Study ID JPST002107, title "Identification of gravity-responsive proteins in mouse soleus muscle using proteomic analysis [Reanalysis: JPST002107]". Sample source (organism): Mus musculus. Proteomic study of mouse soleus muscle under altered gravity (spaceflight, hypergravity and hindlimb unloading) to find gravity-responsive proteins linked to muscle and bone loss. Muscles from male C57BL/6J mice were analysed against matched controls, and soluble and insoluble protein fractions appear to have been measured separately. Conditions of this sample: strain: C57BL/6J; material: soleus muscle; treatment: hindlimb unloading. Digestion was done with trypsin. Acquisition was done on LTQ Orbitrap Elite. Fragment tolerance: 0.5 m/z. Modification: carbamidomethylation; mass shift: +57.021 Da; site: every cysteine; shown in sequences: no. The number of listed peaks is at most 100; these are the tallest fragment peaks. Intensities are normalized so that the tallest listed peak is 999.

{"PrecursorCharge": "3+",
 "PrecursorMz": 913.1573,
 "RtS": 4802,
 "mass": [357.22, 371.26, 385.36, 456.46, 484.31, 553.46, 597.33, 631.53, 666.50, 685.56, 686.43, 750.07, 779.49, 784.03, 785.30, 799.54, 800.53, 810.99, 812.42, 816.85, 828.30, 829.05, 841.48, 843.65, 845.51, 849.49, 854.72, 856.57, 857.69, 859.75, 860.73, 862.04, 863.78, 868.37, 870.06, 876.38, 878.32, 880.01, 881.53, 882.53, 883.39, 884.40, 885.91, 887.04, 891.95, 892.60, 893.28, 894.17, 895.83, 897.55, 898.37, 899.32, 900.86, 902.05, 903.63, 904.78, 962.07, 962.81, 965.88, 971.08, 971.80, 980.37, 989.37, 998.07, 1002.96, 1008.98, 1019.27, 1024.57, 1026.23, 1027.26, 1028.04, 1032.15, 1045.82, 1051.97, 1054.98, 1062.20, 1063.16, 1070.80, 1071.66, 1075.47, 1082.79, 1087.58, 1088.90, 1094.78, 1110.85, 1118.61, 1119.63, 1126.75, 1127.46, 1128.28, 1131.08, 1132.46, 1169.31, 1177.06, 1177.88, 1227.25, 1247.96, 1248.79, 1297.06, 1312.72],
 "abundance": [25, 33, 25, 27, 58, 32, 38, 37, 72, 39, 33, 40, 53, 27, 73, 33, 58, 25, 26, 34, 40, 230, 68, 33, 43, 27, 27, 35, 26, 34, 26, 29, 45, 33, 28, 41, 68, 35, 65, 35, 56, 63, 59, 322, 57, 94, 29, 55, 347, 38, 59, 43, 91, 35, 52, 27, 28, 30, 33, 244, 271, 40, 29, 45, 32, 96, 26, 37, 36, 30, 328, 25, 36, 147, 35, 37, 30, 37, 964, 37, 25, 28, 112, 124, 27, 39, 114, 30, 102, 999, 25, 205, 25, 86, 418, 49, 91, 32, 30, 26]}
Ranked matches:
1) IGDVVLSIDGISAQGMTHLEAQNKIK	90%
Modifications: none; Formula: C118H201N33O39S; Precursor error: +0.8 ppm; Intensity explained: 6%; Organism: Mus musculus; Observed mass: 2736.450 Da; Order not shown by the fragments: I1-V4, S7-I8, D9-K26
Explained peaks: y18²⁺ 971.08; y21²⁺ 1127.46; y22²⁺ 1177.06; b6 597.33